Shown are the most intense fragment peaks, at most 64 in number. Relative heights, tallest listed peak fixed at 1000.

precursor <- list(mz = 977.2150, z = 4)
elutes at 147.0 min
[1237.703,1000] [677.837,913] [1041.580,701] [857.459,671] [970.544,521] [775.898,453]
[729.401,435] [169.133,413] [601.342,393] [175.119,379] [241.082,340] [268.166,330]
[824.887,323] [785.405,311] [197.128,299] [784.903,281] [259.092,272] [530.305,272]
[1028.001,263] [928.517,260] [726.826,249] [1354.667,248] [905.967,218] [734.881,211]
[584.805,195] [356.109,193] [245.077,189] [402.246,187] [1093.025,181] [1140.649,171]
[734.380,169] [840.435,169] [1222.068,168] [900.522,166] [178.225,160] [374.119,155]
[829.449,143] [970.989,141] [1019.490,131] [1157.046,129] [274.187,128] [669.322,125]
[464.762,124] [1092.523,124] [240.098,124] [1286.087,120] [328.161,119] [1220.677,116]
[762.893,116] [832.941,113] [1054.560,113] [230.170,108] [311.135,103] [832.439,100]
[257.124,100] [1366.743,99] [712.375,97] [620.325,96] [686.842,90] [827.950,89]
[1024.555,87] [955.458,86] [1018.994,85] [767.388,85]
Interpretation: [+229.1629]-RGNNSAVGS[+79.9663]NADLTIEEDEEEEPVALQQAQQVR (0.99)
Monoisotopic mass: 3904.8279 Da
Precursor mass error: +0.8 ppm
Taxon: Mus musculus
Residues the ladder does not order: R1-A6, G8-D12, L13-E21
Identified fragments:
y1 175.12
y2 274.19
y3 402.25
y4 530.31
y5 601.34
y6 729.40
y7 857.46
y8 970.54
y9 1041.58
y10 1140.65
y11 1237.70
y12 1366.74
b6 829.45
b7 928.52
b7^2+ 464.76
b12^2+ 726.83
y6-NH3 712.38
y7-NH3 840.44
y9-NH3 1024.56
y11-NH3 1220.68
b9-H3PO4 1054.56
b10-H3PO4^2+ 584.81
b11-H3PO4^2+ 620.33
b12-H3PO4 1354.67
b12-H3PO4^2+ 677.84
b13-H3PO4^2+ 734.38
b14-H3PO4^2+ 784.90
b14-H2O^2+ 824.89
b16-H3PO4^2+ 905.97
b18-H3PO4^2+ 1028.00
b19-H3PO4^2+ 1092.52
b20-H3PO4^2+ 1157.05
b22-H3PO4^2+ 1286.09
a7 900.52
internal-PV-CO 169.13
internal-PV 197.13
internal-EE-H2O 241.08
internal-ED 245.08
internal-QQ 257.12
internal-EE 259.09
internal-PVA 268.17
internal-QQA 328.16
internal-EED-H2O 356.11
internal-EED 374.12
cleaved tag 230.17
b13-H3PO4^2+ iso1 734.88
b14-H3PO4^2+ iso1 785.41
b19-H3PO4^2+ iso1 1093.03

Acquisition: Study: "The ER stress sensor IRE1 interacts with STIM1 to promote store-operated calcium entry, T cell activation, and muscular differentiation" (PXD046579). In terms of species, the sample is from Mus musculus. The sample was digested using trypsin. Spectra were acquired by HCD fragmentation; the instrument was Orbitrap Fusion Lumos.